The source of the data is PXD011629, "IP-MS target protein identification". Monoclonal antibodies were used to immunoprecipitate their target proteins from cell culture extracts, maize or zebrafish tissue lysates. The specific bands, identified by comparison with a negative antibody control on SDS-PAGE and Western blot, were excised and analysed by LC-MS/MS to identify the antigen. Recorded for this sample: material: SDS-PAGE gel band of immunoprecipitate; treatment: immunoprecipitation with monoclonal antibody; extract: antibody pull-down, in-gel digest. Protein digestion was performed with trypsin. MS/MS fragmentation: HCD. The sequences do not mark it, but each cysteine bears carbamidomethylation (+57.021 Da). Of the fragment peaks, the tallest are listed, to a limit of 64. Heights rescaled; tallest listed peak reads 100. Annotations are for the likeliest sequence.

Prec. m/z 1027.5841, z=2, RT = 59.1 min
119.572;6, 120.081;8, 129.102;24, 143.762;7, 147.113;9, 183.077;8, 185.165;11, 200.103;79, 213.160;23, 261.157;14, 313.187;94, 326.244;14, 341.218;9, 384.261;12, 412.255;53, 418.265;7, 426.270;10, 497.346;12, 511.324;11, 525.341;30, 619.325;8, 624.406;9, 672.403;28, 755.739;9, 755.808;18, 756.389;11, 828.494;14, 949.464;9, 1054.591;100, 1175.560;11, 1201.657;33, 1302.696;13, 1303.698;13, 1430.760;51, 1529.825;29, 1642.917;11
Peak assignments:
147.113	y1 +K
261.157	y2 +N
672.403	y6
828.494	y8 +GV
1054.591	y10 +PE
1201.657	y11 +F
1302.696	y12 +T
1430.760	y14 +GA
1529.825	y15 +V
1642.917	y16 +L
200.103	b2 +AQ
313.187	b3 +L
412.255	b4 +V
525.341	b5 +L
624.406	b6 +V
129.102	y1-H2O
183.077	b2-NH3
384.261	a4
497.346	a5
185.165	int. LV-CO
213.160	int. LV
326.244	int. LVL
341.218	int. QLV
120.081	F immonium
1303.698	y12 M+1
Candidates:
* AQLVLVGATFPEGVGQLLNK [very strong, 99%]
PTMs: none
Precursor error: -1.7 ppm
Explained intensity: 87%
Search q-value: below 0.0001
From protein: Probable ATP-dependent RNA helicase DDX28 (DDX28, Q9NUL7)
Protein positions: 324-343
Species: Homo sapiens
Observed mass: 2053.154 Da